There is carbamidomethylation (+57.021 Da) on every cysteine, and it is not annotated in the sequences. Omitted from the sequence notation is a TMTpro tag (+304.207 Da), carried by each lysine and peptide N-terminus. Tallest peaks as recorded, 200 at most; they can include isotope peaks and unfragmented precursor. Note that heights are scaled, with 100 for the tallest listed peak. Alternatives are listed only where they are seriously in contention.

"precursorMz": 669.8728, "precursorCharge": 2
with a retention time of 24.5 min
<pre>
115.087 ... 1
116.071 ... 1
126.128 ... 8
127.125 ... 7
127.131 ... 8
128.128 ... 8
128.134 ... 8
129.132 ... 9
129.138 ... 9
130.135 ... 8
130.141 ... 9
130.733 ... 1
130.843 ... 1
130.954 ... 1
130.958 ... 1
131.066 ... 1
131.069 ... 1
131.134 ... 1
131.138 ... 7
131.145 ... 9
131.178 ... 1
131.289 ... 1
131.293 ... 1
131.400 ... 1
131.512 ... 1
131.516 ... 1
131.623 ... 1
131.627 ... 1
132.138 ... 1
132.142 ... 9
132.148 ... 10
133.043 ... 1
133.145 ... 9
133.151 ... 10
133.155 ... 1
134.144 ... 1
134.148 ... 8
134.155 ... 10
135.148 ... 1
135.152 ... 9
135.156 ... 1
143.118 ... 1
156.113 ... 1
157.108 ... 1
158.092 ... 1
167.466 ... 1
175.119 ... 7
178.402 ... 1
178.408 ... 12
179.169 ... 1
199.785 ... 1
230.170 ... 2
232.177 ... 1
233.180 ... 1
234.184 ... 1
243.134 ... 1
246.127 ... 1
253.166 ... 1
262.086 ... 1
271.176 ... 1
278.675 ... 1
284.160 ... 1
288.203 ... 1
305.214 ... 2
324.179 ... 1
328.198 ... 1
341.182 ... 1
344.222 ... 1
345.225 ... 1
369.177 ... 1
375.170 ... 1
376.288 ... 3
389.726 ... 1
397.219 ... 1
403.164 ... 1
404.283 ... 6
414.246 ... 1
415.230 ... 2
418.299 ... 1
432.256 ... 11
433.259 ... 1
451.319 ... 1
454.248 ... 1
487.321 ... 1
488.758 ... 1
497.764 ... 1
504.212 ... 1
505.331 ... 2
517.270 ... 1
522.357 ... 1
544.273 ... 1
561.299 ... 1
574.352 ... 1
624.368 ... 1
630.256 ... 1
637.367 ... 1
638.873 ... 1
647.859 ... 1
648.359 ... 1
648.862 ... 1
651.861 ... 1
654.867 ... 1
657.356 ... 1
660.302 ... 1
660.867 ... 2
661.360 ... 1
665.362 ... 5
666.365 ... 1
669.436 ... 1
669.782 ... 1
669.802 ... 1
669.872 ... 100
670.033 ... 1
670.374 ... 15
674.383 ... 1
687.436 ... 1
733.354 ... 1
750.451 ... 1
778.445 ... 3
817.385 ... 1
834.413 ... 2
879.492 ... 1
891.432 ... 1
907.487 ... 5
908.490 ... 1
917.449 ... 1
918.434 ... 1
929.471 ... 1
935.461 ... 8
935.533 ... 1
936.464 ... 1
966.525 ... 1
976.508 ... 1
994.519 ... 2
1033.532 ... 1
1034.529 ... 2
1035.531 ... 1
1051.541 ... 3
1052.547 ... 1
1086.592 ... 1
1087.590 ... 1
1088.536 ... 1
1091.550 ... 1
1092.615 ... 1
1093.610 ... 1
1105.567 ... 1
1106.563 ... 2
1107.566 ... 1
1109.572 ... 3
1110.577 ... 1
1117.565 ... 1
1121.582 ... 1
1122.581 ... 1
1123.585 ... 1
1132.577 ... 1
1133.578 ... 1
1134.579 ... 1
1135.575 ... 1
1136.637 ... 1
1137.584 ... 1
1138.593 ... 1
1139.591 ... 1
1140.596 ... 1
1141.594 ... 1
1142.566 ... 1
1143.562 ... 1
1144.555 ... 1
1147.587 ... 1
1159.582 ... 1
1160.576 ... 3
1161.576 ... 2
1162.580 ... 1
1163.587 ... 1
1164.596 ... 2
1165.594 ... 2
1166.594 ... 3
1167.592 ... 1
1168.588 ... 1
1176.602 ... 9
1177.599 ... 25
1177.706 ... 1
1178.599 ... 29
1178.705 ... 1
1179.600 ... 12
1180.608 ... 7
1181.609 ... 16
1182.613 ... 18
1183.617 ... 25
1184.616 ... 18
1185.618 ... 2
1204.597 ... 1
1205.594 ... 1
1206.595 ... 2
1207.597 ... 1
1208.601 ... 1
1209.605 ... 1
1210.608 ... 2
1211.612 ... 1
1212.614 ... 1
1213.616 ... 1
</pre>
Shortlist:
- VTCLESGLR, probability 99%
Modified residues: only the fixed ones
Backbone bonds with an ion: 8 of 8
From protein: Mitochondrial-processing peptidase subunit beta (PMPCB, O75439)
Protein positions: 60-68
Peak annotations:
tag reporter 126.128
tag reporter 127.125
tag reporter 127.131
tag reporter 128.128
tag reporter 128.134
tag reporter 129.132
tag reporter 129.138
tag reporter 130.135
tag reporter 130.141
tag reporter 131.134
tag reporter 131.138
tag reporter 131.145
tag reporter 132.138
tag reporter 132.142
tag reporter 132.148
immonium C(cam) 133.043
tag reporter 133.145
tag reporter 133.151
tag reporter 133.155
tag reporter 134.144
tag reporter 134.148
tag reporter 134.155
tag reporter 135.148
tag reporter 135.152
tag reporter 135.156
y1-H2O 157.108
y1-NH3 158.092
y1 175.119
y2-NH3 271.176
y2 288.203
tag ion 305.214
y3-NH3 328.198
y3 345.225
internal TCL 375.170
a1 376.288
internal CLE 403.164
b1 404.283
y4-H2O 414.246
y4-NH3 415.230
y4 432.256
y4 isotope 433.259
b2-H2O 487.321
internal TCLE 504.212
b2 505.331
y5-NH3 544.273
y5 561.299
a3 637.367
y6-NH3 657.356
precursor-H2O^2 660.867
precursor-NH3^2 661.360
b3 665.362
b3 isotope 666.365
precursor^2 669.872
precursor^2 isotope 670.374
y6 674.383
a4 750.451
b4 778.445
y7-NH3 817.385
y7 834.413
a5 879.492
b5 907.487
b5 isotope 908.490
y8-H2O 917.449
y8-NH3 918.434
y8 935.461
y8 isotope 936.464
a6 966.525
b6-H2O 976.508
b6 994.519
b7-H2O 1033.532
b7 1051.541
b7 isotope 1052.547

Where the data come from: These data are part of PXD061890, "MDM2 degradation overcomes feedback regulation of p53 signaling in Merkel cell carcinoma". The sample under study is from Homo sapiens. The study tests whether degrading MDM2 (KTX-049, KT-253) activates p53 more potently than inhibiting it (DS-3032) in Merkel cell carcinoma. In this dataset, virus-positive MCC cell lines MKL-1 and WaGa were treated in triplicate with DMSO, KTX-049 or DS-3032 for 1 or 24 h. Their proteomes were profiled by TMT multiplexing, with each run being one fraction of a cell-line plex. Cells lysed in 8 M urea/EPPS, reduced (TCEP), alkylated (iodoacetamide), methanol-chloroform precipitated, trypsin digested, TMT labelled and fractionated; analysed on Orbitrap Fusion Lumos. Proteolytic enzyme: trypsin. Data were collected with HCD fragmentation on Orbitrap Fusion Lumos.